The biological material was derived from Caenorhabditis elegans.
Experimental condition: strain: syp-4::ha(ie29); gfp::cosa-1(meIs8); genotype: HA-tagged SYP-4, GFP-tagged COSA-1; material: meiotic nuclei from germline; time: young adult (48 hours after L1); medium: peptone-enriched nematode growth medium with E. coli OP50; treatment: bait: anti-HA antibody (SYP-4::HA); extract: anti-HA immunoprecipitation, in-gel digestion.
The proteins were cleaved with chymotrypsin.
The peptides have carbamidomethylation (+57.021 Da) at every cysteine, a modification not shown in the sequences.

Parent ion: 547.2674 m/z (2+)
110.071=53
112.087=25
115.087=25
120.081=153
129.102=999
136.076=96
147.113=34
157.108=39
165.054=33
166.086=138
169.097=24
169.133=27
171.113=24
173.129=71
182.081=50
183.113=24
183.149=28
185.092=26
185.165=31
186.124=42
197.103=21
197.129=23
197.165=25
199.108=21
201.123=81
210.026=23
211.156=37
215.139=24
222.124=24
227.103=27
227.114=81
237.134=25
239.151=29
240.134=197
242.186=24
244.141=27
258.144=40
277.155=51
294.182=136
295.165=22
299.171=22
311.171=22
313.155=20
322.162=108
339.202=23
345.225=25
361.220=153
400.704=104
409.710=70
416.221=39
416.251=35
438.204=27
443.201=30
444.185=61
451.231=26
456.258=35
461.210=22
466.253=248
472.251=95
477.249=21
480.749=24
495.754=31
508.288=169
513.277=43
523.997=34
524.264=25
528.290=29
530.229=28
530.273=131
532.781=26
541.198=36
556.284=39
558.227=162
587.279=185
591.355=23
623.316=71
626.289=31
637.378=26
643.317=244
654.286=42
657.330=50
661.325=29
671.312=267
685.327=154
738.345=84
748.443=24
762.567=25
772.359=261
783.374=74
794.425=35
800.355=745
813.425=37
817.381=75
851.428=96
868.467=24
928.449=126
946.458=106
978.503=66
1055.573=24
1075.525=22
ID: DGDRNLEKF
Chance of being right: 0.99
Modified residues: none | Theoretical neutral mass: 1092.5200 Da | Backbone bonds with an ion: 6 of 8 | From protein: Protein disulfide-isomerase 1 (pdi-1, Q17967) | Protein positions: 453-461 | Precursor neutral mass: 1092.520 Da
Assigned peaks: {"112.087": "imm(R-17)", "120.081": "imm(F)", "166.086": "y1", "277.155": "y2-17", "294.182": "y2", "443.201": "int(GDRN)", "444.185": "b4", "480.749": "y8-18^2", "513.277": "int(RNLE)", "530.229": "a5", "541.198": "b5-17", "558.227": "b5", "643.317": "a6", "654.286": "b6-17", "671.312": "b6", "772.359": "a7", "800.355": "b7", "928.449": "b8", "978.503": "y8"}